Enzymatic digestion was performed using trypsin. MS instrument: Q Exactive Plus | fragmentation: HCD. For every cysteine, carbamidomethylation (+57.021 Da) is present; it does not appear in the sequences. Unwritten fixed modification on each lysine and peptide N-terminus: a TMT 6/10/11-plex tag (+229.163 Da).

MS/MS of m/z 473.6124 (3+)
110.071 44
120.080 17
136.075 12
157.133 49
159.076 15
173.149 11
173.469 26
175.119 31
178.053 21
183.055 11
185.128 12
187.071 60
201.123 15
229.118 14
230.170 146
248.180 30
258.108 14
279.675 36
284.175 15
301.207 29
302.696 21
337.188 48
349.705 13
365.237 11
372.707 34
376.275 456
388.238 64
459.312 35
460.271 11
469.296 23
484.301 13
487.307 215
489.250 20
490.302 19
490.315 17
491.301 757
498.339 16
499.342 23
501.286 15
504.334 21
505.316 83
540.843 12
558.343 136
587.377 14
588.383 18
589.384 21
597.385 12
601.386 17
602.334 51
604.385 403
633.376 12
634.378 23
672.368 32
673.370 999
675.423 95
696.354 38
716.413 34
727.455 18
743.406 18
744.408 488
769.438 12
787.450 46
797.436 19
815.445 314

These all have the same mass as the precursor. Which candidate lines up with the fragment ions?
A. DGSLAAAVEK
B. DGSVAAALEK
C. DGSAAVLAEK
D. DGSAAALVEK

Candidate A. b and y ions matched to peaks: 10 for A, 3 for B, 3 for C and 6 for D.

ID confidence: 99%
Assigned peaks: 157.133 -> LA-CO internal, 185.128 -> LA internal, 201.123 -> SL internal, 229.118 -> VE internal, 230.170 -> cleaved tag, 302.696 -> y3 2+, 376.275 -> y1, 487.307 -> y2-H2O, 489.250 -> b3, 505.316 -> y2, 602.334 -> b4, 604.385 -> y3, 673.370 -> b5, 675.423 -> y4, 716.413 -> a6, 744.408 -> b6, 787.450 -> a7, 797.436 -> b7-H2O, 815.445 -> b7